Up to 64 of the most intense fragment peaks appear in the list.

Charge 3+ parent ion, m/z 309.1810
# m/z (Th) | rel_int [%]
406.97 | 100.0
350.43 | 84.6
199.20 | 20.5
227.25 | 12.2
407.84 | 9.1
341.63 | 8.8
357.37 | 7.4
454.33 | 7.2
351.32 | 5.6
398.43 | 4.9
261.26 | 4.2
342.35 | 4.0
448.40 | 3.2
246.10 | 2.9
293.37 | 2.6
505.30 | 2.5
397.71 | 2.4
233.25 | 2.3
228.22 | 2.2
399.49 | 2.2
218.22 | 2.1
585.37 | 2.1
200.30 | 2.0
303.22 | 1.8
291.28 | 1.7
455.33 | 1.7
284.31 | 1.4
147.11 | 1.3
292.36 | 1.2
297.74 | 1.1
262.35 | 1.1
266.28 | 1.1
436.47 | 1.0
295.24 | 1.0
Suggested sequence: LLNMGLHK
Match probability: 0.99
Not ruled out: none found
Modified residues: none; Chemical formula: C41H72N12O10S; Theoretical neutral mass: 924.5215 Da; Bond coverage: 3 of 7
Fragment annotation: a2 or y3++ 199.20 | b2 227.25 | y5++ 293.37 | y6++ 350.43 | y7++ 406.97 | y5 585.37

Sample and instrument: Organisms in this study: Bathymodiolus thermophilus and Bathymodiolus azoricus. Sample details: material: gill tissue. The protein sample was treated with trypsin for digestion. Fragments were measured at unit resolution, so match them within 0.5 m/z.